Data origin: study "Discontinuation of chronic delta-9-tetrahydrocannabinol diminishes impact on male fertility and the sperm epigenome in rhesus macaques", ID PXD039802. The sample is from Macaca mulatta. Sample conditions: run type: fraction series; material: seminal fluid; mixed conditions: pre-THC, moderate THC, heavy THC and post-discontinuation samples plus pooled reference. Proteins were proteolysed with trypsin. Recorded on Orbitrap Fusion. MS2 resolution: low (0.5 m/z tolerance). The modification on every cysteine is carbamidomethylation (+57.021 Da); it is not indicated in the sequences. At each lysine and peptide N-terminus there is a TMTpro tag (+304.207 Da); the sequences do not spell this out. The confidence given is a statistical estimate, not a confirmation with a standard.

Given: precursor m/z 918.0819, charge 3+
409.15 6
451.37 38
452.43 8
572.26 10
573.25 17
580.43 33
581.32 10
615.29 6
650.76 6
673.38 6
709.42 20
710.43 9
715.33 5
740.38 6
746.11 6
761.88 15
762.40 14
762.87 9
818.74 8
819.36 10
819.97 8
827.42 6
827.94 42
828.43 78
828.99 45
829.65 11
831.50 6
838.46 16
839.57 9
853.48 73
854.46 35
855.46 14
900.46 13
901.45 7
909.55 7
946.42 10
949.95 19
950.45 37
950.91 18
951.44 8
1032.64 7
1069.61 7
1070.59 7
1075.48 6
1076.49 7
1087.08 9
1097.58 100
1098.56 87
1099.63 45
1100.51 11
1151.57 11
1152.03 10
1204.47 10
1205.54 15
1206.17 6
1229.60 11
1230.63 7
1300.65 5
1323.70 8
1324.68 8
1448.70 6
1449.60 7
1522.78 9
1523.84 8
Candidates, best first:
1. CCDLPFPEQACCAEEEK as its M+1 isotope [85%]
Molecular formula: C102[13C]14H181N25[15N]4O39S4 | Calculated monoisotopic mass: 2750.2305 Da | Explained intensity: 58% | Backbone bonds with an ion: 13 of 16
Fragment matches: 451.37 [y1] | 580.43 [y2] | 709.42 [y3] | 838.46 [y4] | 909.55 [y5] | 1069.61 [y6] | 1229.60 [y7] | 615.29 [y7 2+] | 1300.65 [y8] | 650.76 [y8 2+] | 827.94 [y11 2+] | 949.95 [y13 2+] | 740.38 [b3] | 853.48 [b4] | 950.45 [b5] | 1097.58 [b6] | 1323.70 [b8] | 1522.78 [b10] | 761.88 [b10 2+] | 819.36 [y11-NH3 2+ or y11-H2O 2+] | 452.43 [y1 isotope] | 581.32 [y2 isotope] | 710.43 [y3 isotope] | 839.57 [y4 isotope] | 854.46 [b4 isotope] | 1098.56 [b6 isotope] | 1230.63 [y7 isotope] | 1324.68 [b8 isotope] | 1523.84 [b10 isotope]